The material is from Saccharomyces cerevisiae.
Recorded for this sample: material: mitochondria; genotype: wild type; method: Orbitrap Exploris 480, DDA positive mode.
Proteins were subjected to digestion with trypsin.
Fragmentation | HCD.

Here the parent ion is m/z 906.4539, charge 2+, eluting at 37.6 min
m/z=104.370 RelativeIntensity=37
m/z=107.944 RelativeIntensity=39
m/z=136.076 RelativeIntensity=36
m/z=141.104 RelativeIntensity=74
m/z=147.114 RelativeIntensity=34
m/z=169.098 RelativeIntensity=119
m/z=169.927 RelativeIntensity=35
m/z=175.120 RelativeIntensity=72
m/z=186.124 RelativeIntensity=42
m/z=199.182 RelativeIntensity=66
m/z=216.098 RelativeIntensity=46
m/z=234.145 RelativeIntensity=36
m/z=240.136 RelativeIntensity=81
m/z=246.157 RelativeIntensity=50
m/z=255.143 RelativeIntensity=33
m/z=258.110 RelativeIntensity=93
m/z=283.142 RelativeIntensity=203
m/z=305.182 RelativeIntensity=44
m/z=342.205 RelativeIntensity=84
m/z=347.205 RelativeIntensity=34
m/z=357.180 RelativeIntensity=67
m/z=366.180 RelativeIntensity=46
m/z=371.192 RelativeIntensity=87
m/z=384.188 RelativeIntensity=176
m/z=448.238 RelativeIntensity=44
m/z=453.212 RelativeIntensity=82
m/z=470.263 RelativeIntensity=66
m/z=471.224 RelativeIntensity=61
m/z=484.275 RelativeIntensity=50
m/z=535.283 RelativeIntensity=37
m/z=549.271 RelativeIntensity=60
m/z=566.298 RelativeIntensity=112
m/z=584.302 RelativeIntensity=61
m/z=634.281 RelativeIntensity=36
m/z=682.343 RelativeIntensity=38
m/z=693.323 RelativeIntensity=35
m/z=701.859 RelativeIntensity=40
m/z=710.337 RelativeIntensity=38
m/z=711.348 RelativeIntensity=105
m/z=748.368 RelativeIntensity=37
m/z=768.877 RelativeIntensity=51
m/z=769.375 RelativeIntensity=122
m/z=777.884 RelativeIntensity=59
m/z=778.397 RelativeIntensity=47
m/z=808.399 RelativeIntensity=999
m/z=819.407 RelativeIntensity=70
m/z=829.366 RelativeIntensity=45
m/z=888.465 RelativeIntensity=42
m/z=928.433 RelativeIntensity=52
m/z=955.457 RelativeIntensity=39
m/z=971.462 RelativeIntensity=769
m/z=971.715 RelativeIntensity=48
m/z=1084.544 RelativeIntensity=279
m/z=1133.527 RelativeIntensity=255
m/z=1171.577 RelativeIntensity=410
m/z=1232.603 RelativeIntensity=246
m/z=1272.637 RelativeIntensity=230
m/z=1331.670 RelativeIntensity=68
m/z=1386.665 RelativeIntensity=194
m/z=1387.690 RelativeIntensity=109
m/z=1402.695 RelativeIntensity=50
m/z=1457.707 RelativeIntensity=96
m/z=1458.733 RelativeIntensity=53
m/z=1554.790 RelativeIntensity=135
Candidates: {"GSLPANTSIYPSSYQAR": "99%"}
Molecular formula: C79H122N22O27; Monoisotopic mass: 1810.8850 Da; Precursor error: +4.6 ppm; Intensity explained: 61%; Bond coverage: 11 of 16; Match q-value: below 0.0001
Peak identities:
136.076: Imm-Y
141.104: PA-CO internal
169.098: PA internal
175.120: y1
216.098: NT internal
240.136: b3-H2O
246.157: y2
283.142: PAN internal
384.188: PANT internal
471.224: PANTS internal
584.302: PANTSI internal
711.348: y6
768.877: y14-H2O++
769.375: y14-NH3++
777.884: y14++
808.399: y7
971.462: y8
1084.544: y9
1171.577: y10
1272.637: y11
1386.665: y12
1457.707: y13